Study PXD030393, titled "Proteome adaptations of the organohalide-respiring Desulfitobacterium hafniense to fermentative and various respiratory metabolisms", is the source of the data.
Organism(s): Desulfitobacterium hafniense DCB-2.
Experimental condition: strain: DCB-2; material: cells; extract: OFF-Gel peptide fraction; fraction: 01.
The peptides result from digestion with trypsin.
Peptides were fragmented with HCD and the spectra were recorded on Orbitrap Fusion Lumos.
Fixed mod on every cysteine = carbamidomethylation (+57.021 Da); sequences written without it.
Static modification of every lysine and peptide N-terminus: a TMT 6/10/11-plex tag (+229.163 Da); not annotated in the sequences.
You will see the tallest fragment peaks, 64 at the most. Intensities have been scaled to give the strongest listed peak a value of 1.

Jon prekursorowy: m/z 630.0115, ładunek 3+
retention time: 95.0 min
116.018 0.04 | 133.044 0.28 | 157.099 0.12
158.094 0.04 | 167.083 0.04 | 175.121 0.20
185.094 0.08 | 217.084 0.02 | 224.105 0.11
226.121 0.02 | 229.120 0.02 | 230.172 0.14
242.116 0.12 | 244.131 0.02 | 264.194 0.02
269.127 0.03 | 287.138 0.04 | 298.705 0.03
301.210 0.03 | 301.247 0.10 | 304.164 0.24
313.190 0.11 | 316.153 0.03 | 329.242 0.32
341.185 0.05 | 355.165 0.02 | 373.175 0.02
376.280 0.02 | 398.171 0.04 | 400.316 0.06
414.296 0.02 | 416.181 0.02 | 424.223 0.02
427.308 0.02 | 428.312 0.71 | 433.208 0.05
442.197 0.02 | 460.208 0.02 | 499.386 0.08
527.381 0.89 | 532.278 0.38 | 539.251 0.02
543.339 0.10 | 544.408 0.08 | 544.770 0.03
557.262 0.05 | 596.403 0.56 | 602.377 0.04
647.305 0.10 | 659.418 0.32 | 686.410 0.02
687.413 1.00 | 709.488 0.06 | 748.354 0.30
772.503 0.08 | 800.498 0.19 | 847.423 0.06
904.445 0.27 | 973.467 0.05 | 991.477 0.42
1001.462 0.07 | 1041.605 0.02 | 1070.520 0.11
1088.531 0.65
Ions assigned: 175.121 -> y1; 304.164 -> y2; 433.208 -> y3; 532.278 -> y4; 647.305 -> y5; 748.354 -> y6; 847.423 -> y7; 904.445 -> y8; 991.477 -> y9; 1088.531 -> y10; 544.770 -> y10²⁺; 329.242 -> b1; 428.312 -> b2; 527.381 -> b3; 687.413 -> b4; 800.498 -> b5; 1041.605 -> b8; 158.094 -> y1-NH3; 287.138 -> y2-NH3; 416.181 -> y3-NH3; 973.467 -> y9-H2O; 1070.520 -> y10-H2O; 301.247 -> a1; 400.316 -> a2; 499.386 -> a3; 659.418 -> a4; 772.503 -> a5; 157.099 -> internal GV; 167.083 -> internal PS-H2O; 185.094 -> internal PS; 217.084 -> internal TD; 224.105 -> internal PSG-H2O; 226.121 -> internal SGV-H2O; 229.120 -> internal VE; 242.116 -> internal PSG; 244.131 -> internal SGV; 316.153 -> internal VTD; 341.185 -> internal PSGV; 373.175 -> internal GVTD; 557.262 -> internal PSGVTD; 133.044 -> imm C(cam); 230.172 -> tag ion
Peptide call: VVVCIPSGVTDVEER
Reliability: 0.99
Other possibilities: none
PTMs: only the fixed ones; Chemical formula: C78[13C]4H139N20[15N]O27S; Precursor mass error: +8.1 ppm; Explained intensity: 85%; Bonds covered: 14 of 14; Species: Desulfitobacterium hafniense; Precursor neutral mass: 1887.013 Da; Stretches of unproven order: none